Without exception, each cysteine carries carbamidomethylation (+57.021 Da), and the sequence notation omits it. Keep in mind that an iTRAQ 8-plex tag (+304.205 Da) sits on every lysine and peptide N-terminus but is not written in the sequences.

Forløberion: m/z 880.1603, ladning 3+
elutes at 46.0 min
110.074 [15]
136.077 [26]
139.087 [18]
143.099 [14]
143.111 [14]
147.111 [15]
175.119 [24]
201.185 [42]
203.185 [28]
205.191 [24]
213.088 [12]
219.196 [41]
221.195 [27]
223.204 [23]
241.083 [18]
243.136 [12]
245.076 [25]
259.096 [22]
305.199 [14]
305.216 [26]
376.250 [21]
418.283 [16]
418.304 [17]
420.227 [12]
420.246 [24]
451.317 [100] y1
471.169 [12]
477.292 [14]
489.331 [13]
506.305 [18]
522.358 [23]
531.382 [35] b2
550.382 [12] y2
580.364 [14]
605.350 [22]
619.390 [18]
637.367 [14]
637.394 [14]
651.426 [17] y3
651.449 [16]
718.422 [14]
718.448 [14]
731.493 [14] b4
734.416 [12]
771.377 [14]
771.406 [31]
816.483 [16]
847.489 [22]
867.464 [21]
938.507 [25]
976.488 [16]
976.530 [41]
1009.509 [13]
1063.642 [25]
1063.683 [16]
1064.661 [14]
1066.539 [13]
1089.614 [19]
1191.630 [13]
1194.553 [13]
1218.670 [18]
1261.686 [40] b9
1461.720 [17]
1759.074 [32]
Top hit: LISLTDENALAGNEELTVK (prob. 90%)
Molecular formula: C101[13C]14H196N28[15N]2O39
Monoisotopic mass: 2637.4686 Da
Order not fixed by the main ion series: L1-I2, S3-L4, T5-A9, L10-L16

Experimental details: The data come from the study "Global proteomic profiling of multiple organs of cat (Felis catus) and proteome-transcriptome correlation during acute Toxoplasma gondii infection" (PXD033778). The analysed material came from Felis catus. Digestion of the proteins employed trypsin. The mass spectrometer was TripleTOF 5600.